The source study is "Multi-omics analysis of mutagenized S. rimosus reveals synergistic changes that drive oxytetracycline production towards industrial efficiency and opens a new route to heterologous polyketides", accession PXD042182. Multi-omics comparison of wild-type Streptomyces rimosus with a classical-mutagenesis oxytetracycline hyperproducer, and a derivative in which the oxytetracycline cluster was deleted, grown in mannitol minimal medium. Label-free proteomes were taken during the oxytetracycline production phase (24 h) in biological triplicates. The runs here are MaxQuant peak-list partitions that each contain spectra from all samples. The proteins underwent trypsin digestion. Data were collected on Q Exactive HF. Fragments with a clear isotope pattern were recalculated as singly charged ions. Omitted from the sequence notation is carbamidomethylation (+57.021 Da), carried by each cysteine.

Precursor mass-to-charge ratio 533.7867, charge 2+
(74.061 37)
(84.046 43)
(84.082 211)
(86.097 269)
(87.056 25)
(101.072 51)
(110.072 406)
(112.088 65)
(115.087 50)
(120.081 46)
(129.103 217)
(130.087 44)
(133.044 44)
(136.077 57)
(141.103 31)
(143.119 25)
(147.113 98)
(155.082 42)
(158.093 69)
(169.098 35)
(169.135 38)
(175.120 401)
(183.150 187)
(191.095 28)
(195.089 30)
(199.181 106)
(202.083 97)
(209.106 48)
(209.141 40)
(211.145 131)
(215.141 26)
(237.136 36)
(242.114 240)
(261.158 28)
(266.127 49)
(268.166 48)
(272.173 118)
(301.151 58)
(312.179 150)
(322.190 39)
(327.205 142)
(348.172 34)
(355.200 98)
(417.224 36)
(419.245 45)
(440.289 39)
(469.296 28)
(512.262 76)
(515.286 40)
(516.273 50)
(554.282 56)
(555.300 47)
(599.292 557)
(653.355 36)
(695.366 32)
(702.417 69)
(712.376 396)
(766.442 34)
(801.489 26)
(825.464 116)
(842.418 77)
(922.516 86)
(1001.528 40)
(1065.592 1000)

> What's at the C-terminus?
The residue is arginine (R).

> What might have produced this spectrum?
SGPLISAEHR
Chance of being right: 0.99

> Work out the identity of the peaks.
84.046	immonium E-H2O
86.097	immonium L/I
110.072	immonium H
112.088	immonium R-NH3
155.082	internal GP
158.093	y1-NH3
175.120	y1
183.150	internal PL-CO
211.145	internal PL
242.114	b3
268.166	internal GPL
312.179	y2
327.205	a4
355.200	b4
512.262	y4
599.292	y5
712.376	y6
825.464	y7
922.516	y8

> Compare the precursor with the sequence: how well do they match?
+2.0 ppm, based on a calculated m/z of 533.7856.

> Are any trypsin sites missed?
Missed sites: 0.

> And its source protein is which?
Betaine aldehyde dehydrogenase (gbsA1, A0ABY3YVS5), residues 356 to 365.

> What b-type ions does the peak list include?
b3 and b4.